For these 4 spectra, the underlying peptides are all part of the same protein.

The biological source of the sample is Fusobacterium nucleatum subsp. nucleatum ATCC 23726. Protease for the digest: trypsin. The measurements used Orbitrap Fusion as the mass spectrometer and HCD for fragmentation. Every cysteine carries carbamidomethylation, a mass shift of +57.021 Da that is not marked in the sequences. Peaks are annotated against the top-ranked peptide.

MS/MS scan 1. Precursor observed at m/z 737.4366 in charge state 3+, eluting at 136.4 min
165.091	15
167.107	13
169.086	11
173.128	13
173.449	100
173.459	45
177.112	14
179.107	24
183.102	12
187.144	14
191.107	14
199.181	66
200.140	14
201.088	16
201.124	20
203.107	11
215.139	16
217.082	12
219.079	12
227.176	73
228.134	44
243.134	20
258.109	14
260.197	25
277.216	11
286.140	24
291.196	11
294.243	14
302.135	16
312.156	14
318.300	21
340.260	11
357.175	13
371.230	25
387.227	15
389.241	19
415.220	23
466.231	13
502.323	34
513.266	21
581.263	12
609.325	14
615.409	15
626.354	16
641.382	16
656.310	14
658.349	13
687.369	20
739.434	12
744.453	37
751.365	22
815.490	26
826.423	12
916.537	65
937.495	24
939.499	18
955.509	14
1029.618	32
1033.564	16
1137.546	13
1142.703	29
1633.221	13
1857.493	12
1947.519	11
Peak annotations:
y(8) 916.537
b(2) 228.134
y(6) 744.453
y(4) 502.323
y(9) 1029.618
y(10) 1142.703
y(7) 815.490
y(2) 260.197
y(3)-H2O 371.230
b(9)-H2O 937.495
int. LDG 286.140
int. ITAE 415.220
b(5) 513.266
y(3) 389.241
b(6) 626.354
int. TAE 302.135
y(5) 615.409
a(2) 200.140
b(6)-NH3 609.325
b(9) 955.509
b(7) 739.434
int. ILI 340.260
Best hit: INLDGLLDTILITAEILELK, probability 0.99

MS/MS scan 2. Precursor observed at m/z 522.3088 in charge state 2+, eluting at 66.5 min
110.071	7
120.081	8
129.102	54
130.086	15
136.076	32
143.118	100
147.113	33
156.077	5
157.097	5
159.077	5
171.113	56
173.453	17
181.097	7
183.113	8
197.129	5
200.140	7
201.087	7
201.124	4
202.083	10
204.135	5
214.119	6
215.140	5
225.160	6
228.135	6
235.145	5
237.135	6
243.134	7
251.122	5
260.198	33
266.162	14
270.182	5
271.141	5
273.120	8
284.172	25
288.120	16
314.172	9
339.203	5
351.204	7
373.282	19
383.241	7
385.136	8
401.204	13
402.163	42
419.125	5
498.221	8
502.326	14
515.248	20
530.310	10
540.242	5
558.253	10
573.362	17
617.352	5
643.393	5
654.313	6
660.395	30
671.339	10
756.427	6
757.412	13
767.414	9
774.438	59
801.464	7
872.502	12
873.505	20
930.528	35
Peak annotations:
a(2) 143.118
y(7) 774.438
b(2) 171.113
y(1)-H2O 129.102
int. NSAE 402.163
y(9) 930.528
y(1) 147.113
y(2) 260.198
y(6) 660.395
y(8) 873.505
y(3) 373.282
y(5) 573.362
int. SAE 288.120
y(1)-NH3 130.086
y(4) 502.326
int. SAEI 401.204
y(7)-NH3 757.412
int. NS 202.083
b(7) 671.339
int. AEI 314.172
int. NSA 273.120
int. EI 243.134
int. AE 201.087
b(7)-NH3 654.313
y(7)-H2O 756.427
int. VN 214.119
int. EI-CO 215.140
int. SA 159.077
int. GV 157.097
b(3) 270.182
int. GVN 271.141
Best hit: LGVNSAEIIK, probability 0.99
Probable second peptide in the scan: GIAGTIFVHK, charge 2, m/z 521.81; its peaks: y(2) 284.172, y(3) 383.241, y(4) 530.310, y(5) 643.393, y(7) 801.464, y(8) 872.502

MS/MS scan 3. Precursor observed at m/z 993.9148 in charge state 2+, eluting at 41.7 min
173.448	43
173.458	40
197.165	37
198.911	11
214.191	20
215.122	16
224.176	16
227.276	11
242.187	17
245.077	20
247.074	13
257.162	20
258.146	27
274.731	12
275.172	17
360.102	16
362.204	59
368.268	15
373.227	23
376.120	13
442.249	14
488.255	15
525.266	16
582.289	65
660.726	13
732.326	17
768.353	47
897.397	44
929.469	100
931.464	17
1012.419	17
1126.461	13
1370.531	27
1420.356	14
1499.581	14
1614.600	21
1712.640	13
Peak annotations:
y(5) 582.289
y(3) 362.204
y(7) 768.353
y(8) 897.397
y(2)-NH3 258.146
y(12) 1370.531
b(3) 373.227
y(14) 1614.600
a(2) 214.191
int. DE 245.077
y(2)-H2O 257.162
y(2) 275.172
b(6) 732.326
b(2) 242.187
y(9) 1012.419
b(2)-H2O 224.176
y(4) 525.266
int. DED 360.102
b(4) 488.255
y(13) 1499.581
y(10) 1126.461
int. MDE 376.120
int. MD 247.074
Best hit: KIMDEDENDEGEGYSQK, probability 0.99

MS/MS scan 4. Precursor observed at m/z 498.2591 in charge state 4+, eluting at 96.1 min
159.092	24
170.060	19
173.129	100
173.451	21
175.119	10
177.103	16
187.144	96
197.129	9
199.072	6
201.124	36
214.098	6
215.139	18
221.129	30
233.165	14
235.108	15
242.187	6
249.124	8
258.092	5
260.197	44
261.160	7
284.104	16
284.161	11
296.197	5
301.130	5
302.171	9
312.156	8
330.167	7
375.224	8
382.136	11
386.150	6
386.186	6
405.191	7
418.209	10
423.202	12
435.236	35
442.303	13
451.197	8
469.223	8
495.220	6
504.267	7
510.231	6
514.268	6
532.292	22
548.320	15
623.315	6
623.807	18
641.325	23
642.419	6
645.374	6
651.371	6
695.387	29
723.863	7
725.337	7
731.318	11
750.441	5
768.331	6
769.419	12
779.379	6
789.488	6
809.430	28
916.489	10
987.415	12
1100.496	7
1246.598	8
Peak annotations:
a(2) 187.144
y(2) 260.197
y(5) 641.325
y(10)++ 623.807
b(2) 215.139
y(6) 769.419
int. HED 382.136
b(3)-H2O 284.161
y(7) 916.489
b(2)-H2O 197.129
b(3) 302.171
int. SLE-H2O 312.156
y(3) 375.224
y(10) 1246.598
y(4) 504.267
y(12)++ 723.863
int. SLE 330.167
int. KHED 510.231
int. HEDL 495.220
y(8)-NH3++ 514.268
y(5)-H2O 623.315
y(2)-H2O 242.187
y(13)-H2O++ 779.379
Best hit: TISLESLSDQFKHEDLK, probability 0.99

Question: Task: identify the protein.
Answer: Translation initiation factor IF-2 (infB, Q8R5Z1).

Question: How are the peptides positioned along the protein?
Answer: KIMDEDENDEGEGYSQK (78-94), LGVNSAEIIK (170-179), INLDGLLDTILITAEILELK (387-406), TISLESLSDQFKHEDLK (518-534).

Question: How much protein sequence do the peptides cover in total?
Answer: Residues covered: 64; residues in the protein: 737; coverage: 9%.